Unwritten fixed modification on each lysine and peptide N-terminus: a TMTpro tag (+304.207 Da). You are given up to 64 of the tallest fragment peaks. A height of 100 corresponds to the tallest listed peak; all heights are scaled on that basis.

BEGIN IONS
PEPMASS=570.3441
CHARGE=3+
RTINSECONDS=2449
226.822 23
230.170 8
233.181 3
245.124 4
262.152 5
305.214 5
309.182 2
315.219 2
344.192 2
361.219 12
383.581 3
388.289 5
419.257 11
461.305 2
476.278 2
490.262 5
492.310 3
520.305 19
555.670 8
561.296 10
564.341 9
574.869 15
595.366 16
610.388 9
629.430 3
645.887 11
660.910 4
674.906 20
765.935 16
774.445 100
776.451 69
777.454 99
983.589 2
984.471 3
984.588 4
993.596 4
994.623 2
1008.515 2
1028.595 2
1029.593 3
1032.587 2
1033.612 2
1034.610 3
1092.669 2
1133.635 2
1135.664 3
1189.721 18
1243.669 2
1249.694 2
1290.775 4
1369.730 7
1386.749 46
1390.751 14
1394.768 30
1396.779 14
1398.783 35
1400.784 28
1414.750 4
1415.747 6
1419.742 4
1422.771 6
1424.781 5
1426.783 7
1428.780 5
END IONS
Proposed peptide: NTPVKAEVSR
ID confidence: very high, 99%
Close rivals: none in contention
Modifications: only the fixed ones
Chemical formula: C62[13C]14H131N17[15N]4O22
Monoisotopic mass: 1708.0129 Da
Precursor mass error: -1.4 ppm
Share of listed intensity explained: 24%
Bond coverage: 8 of 9
From protein: Lipoprotein (Bd0318, Q6MQY4)
Position in protein: 38-47
Taxon: Bdellovibrio bacteriovorus
Neutral mass: 1708.010 Da
Residues whose order the peaks leave open: S9-R10
Fragment annotation:
245.124	y2-NH3
262.152	y2
305.214	cleaved tag
344.192	y3-NH3
361.219	y3
419.257	b1
490.262	y4
492.310	a2
520.305	b2
561.296	y5
564.341	precursor-H2O³⁺
574.869	b5²⁺
595.366	y8²⁺
610.388	b6²⁺
629.430	internal-PVK
645.887	y9²⁺
674.906	b7²⁺
993.596	y6
1092.669	y7
1189.721	y8
1290.775	y9

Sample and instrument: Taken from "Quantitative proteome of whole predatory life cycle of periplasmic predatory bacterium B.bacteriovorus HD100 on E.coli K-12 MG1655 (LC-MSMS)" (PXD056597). The specimen is from Bdellovibrio bacteriovorus HD100. The proteins were cleaved with trypsin. The mass spectrometer used for acquisition was Orbitrap Fusion Lumos.